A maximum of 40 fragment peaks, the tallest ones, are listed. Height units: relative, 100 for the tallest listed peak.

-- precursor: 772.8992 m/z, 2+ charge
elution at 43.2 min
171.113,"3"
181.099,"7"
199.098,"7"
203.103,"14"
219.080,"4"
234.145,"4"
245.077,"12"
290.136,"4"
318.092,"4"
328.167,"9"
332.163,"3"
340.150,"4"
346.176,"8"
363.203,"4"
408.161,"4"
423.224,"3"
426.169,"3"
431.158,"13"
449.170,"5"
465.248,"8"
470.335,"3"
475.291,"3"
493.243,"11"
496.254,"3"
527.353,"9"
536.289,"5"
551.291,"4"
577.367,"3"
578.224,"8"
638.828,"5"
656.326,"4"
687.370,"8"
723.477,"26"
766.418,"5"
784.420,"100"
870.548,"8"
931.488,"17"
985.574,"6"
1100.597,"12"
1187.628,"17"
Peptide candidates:
* EDLSDDFPVGPLIK - very high
Chemical formula: C70H109N15O24 | Mass error: +4.4 ppm | Matched intensity: 27% | Cleavages seen: 8 of 13 | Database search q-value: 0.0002 | Precursor neutral mass: 1543.784 Da
Explained peaks:
b2	245.08
int. SDD	318.09
b3-H2O	340.15
y4	470.34
y5	527.35
y7	723.48
y8	870.55
y9	985.57
y10	1100.60
y11	1187.63

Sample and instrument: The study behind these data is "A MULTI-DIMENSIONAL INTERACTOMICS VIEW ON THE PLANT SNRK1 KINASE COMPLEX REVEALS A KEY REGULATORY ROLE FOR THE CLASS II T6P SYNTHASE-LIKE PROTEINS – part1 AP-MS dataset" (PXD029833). Organism: Arabidopsis thaliana. Peptides were generated by digestion with trypsin.